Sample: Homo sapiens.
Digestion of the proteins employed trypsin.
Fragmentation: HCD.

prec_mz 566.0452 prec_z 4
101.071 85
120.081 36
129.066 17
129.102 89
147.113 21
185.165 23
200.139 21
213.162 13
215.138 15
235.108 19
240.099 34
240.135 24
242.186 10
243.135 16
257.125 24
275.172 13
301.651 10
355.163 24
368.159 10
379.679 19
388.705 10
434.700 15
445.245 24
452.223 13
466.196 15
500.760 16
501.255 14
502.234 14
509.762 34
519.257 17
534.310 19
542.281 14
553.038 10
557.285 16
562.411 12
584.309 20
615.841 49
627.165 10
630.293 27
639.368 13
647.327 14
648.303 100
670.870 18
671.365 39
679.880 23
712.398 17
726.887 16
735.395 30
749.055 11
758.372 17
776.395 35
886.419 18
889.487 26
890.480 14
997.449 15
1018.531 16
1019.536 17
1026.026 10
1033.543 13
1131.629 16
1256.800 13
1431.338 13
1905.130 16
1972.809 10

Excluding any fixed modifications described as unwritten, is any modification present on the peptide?
Yes. Mods: oxidation on M15.

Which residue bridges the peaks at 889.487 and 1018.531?
Here the gap is 129.044, a match for glutamate (E) with its residue mass of 129.043.

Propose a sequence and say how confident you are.
QKDFQQQQVLELKPM(ox)EQK (confidence 99%)

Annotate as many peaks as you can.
{"y5": 648.303, "y1-H2O": 129.102, "a1": 101.071, "y10++": 615.841, "y11-NH3++": 671.365, "b2-H2O++": 120.081, "y6": 776.395, "y8++": 509.762, "y12-NH3++": 735.395, "b5-NH3": 630.293, "y7": 889.487, "int QQ": 257.125, "y7++": 445.245, "b3-NH3": 355.163, "b2-NH3": 240.135, "int VL-CO": 185.165, "y11++": 679.880, "y1": 147.113, "y5-CH4SO": 584.309, "b6-NH3++": 379.679, "y11-H2O++": 670.870, "b7-NH3": 886.419, "y6-CH4SO": 712.398, "y8 iso1": 1019.536, "b4": 519.257, "y6-H2O": 758.372, "y8-H2O++": 500.760, "y8": 1018.531, "y9": 1131.629, "int LE": 243.135, "int LE-CO": 215.138, "b4-NH3": 502.234, "b4-H2O": 501.255, "b5": 647.327, "b7++": 452.223, "int VL": 213.162, "y2": 275.172, "int LK": 242.186, "y6++": 388.705}

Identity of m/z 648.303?
m/z 648.303: y5, the last 5 residues (PMEQK), charge 1+.

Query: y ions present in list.
y1, y2, y5, y6, y7, y8, y9, y10 and y11.

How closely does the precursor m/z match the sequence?
Taking 566.0453 as the calculated m/z, the error equals -0.2 ppm.

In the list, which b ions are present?
b4, b5 and b7.